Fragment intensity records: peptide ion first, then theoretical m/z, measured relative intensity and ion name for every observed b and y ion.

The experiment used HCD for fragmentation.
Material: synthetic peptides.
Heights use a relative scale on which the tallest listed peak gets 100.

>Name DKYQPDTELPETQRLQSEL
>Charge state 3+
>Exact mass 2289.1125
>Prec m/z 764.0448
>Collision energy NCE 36
#mz, RelativeIntensity, assignment
1200.622, 100, y10
1103.569, 33, y9
1090.505, 27, b9
977.421, 56, b8
974.527, 69, y8
873.479, 18, y7
851.408, 9, b14^2
848.378, 11, b7
745.420, 24, y6
600.815, 42, y10^2
535.251, 89, b4
407.193, 25, b3
348.177, 14, y3
268.129, 9, b4^2
261.145, 10, y2
244.129, 38, b2
132.102, 63, y1
$$$$

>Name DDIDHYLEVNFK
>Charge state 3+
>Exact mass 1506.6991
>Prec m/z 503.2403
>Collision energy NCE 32
#mz, RelativeIntensity, assignment
1164.568, 5, y9
1100.490, 2, b9
1049.542, 6, y8
1001.421, 6, b8
912.483, 73, y7
872.378, 8, b7
759.294, 20, b6
749.419, 67, y6
696.843, 28, y11^2
639.330, 68, y10^2
636.335, 83, y5
596.231, 18, b5
582.788, 100, y9^2
525.274, 93, y8^2
507.293, 67, y4
408.224, 57, y3
375.213, 2, y6^2
344.145, 2, b3
294.181, 54, y2
254.150, 3, y4^2
231.061, 61, b2
147.113, 33, y1
$$$$

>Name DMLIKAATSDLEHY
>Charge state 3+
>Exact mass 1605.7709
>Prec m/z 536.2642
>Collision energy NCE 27
#mz, RelativeIntensity, assignment
1134.543, 4, y10
1046.519, 2, b10
1006.448, 16, y9
935.411, 9, y8
864.373, 10, y7
844.460, 3, b8
763.326, 21, y6
746.379, 1, y13^2
743.412, 7, b7
680.859, 100, y12^2
676.294, 16, y5
624.317, 48, y11^2
567.775, 46, y10^2
561.267, 13, y4
473.243, 4, b4
448.183, 8, y3
432.690, 2, y7^2
382.167, 4, y6^2
360.159, 15, b3
319.140, 13, y2
247.075, 41, b2
182.081, 9, y1
$$$$

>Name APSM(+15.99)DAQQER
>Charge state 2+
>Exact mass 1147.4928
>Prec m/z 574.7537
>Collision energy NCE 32
#mz, RelativeIntensity, assignment
980.410, 61, y8
893.378, 19, y7
746.343, 50, y6
631.316, 41, y5
560.279, 22, y4
539.235, 100, y9^2
518.192, 4, b5
490.709, 8, y8^2
432.220, 14, y3
304.162, 6, y2
256.129, 7, b3
175.119, 18, y1
169.097, 18, b2
$$$$